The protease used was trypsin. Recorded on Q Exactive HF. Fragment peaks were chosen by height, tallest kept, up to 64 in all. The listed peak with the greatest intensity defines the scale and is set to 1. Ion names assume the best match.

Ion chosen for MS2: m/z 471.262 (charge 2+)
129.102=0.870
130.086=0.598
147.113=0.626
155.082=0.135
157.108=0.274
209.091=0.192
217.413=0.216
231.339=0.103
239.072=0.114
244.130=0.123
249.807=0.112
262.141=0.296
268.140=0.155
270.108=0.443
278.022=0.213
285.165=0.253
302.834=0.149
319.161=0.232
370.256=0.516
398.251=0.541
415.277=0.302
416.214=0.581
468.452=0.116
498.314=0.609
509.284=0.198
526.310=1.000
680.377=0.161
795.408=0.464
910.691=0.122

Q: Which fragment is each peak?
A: 147.113 (y1 +K), 262.141 (y2 +D), 319.161 (y3 +G), 416.214 (y4 +P), 285.165 (b2 +RQ), 398.251 (b3 +I), 526.310 (b4 +Q), 680.377 (b6 +PG), 795.408 (b7 +D), 129.102 (y1-H2O), 130.086 (y1-NH3), 244.130 (y2-H2O), 268.140 (b2-NH3), 509.284 (b4-NH3), 370.256 (a3), 498.314 (a4), 155.082 (internal PG), 270.108 (internal PGD)

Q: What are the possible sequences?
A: {"RQIQPGDK": 0.99}

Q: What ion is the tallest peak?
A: That peak, m/z 526.310, is b4: the first 4 residues (RQIQ), charge 1+.

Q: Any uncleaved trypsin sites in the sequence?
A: Yes, 1; the enzyme did not cut after R1.

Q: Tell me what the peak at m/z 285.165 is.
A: Peak at m/z 285.165, assigned b2: the first 2 residues (RQ), charge 1+.

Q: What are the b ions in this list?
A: b2, b3, b4, b6 and b7.